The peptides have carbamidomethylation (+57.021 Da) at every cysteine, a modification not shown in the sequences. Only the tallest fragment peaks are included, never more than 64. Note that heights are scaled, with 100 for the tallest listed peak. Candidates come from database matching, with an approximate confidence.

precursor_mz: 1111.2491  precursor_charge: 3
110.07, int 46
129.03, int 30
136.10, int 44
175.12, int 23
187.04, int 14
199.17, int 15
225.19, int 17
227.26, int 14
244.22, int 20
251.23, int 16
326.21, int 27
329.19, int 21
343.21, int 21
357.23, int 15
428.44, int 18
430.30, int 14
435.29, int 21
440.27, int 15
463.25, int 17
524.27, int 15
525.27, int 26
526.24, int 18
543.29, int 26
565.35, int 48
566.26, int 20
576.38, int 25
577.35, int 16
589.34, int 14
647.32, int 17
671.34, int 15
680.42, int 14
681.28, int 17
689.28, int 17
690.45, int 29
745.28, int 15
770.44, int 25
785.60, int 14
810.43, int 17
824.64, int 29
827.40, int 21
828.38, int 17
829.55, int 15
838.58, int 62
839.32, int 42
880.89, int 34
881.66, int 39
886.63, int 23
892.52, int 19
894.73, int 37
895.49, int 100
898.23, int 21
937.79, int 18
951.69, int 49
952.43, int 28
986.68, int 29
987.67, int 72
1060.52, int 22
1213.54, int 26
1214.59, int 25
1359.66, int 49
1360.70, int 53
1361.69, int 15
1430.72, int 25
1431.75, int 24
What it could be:
* DADKLFHSEAVPIDHLIAPEQLVIDNIYR - 0.99
Modified residues: none | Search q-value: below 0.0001 | Neutral mass: 3330.725 Da
Labelled peaks:
m/z 838.58: b15 2+
m/z 1359.66: y11
m/z 951.69: b17 2+
m/z 565.35: y4
m/z 110.07: Imm-H
m/z 136.10: Imm-Y
m/z 881.66: y23 3+
m/z 894.73: b16 2+
m/z 690.45: b6
m/z 1213.54: b11
m/z 543.29: b5
m/z 525.27: b5-H2O
m/z 1430.72: y12
m/z 1431.75: y12 isotope
m/z 175.12: y1
m/z 1060.52: y18 2+
m/z 827.40: b7
m/z 566.26: y4 isotope
m/z 892.52: y7
m/z 810.43: b7-NH3
m/z 430.30: b4
m/z 187.04: b2
m/z 680.42: y5

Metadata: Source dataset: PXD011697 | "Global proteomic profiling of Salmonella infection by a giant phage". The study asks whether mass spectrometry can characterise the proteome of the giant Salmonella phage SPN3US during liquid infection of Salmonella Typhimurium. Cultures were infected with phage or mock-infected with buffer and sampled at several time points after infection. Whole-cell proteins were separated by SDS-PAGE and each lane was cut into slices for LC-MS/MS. Sample details: organism: Salmonella enterica serovar Typhimurium; material: cells; medium: M9CA medium with glucose. Proteolysis was carried out with trypsin. These spectra were measured on Orbitrap Fusion Lumos. Fragment tolerance: 0.5 m/z.